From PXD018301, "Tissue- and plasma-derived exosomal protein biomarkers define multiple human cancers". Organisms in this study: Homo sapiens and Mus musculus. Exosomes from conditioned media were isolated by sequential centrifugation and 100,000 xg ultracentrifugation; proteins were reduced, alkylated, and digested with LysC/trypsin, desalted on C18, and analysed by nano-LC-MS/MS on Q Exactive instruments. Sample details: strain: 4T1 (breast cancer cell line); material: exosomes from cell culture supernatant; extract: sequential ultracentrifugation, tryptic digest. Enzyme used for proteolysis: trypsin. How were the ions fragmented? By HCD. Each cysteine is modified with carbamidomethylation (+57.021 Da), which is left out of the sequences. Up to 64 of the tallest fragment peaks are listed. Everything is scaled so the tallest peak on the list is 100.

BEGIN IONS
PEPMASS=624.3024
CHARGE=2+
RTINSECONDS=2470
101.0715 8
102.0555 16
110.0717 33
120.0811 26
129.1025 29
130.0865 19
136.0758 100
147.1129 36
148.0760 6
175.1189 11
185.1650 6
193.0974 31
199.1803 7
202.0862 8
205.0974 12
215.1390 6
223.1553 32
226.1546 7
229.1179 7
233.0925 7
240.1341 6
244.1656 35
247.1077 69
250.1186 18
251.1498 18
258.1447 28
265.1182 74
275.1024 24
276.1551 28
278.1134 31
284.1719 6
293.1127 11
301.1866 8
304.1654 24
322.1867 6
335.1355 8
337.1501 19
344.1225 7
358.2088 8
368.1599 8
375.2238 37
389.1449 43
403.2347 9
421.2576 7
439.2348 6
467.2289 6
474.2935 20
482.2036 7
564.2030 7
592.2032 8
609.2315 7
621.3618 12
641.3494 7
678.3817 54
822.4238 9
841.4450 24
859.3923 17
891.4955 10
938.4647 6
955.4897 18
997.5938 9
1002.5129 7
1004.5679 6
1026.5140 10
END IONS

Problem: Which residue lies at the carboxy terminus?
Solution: K, lysine.

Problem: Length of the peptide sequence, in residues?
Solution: Peptide length = 10 residues.

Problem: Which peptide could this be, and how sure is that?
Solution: EYNYGFVVEK
Certainty: confident

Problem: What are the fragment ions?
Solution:
- a1, 102.0555
- immonium F, 120.0811
- y1-H2O, 129.1025
- y1-NH3, 130.0865
- immonium Y, 136.0758
- y1, 147.1129
- internal GF, 205.0974
- internal VE, 229.1179
- internal YN-CO, 250.1186
- y2-H2O, 258.1447
- a2, 265.1182
- b2-H2O, 275.1024
- y2, 276.1551
- internal YN, 278.1134
- b2, 293.1127
- internal GFV, 304.1654
- internal NYG, 335.1355
- internal YGF, 368.1599
- y3, 375.2238
- b3-H2O, 389.1449
- internal GFVV, 403.2347
- internal YGFV, 467.2289
- y4, 474.2935
- internal NYGF, 482.2036
- b5-H2O, 609.2315
- y5, 621.3618
- y6, 678.3817
- y7, 841.4450
- y8-NH3, 938.4647
- y8, 955.4897
Probably co-isolated: HIAVVLEEIPK (2+), giving y2 244.1656, b2 251.1498, b3 322.1867, b4 421.2576, b8 891.4955, y9 997.5938